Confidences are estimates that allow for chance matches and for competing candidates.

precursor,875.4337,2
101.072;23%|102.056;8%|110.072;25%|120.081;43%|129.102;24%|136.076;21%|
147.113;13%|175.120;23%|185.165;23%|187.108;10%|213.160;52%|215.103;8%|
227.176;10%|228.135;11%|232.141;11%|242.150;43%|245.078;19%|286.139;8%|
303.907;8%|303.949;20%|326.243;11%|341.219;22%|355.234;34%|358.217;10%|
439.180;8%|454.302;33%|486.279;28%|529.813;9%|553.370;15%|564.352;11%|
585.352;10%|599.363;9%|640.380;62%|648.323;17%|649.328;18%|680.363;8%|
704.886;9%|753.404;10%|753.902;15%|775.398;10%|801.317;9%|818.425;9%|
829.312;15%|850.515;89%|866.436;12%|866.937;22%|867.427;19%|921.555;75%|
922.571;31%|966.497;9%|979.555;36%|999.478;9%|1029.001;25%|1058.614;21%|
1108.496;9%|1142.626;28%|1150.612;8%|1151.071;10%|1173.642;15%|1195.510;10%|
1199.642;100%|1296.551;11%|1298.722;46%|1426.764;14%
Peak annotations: immonium E at 102.056; immonium H at 110.072; immonium F at 120.081; immonium Y at 136.076; y1 at 175.120; b2 at 245.078; y8++ at 529.813; y4 at 564.352; y12++ at 753.404; y12++ M+1 at 753.902; a7 at 801.317; b7 at 829.312; prec-H2O++ at 866.436; prec-H2O++ M+1 at 866.937; y7 at 921.555; y8 at 1058.614; y9 at 1173.642
Rank 1: DEFNADHPFIYIIR
Conf.: 90%
PTMs: none | Molecular formula: C82H116N20O23 | Calculated mass: 1748.8522 Da | Precursor error: +0.4 ppm | Bonds covered: 6 of 13 | Protein match: Serpin B5 (Serpinb5, P70124) | Position in protein: 346-359 | Neutral mass: 1748.853 Da | Residues whose order the peaks leave open: D1-E2, F3-A5, P8-I10, Y11-I13

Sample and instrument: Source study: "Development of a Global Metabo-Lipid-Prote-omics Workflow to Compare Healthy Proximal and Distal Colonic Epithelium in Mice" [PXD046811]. Organism: Mus musculus. Sample details: genotype: wild type; health: healthy. Proteolysis: trypsin. MS instrument: Q Exactive HF-X | fragmentation: HCD.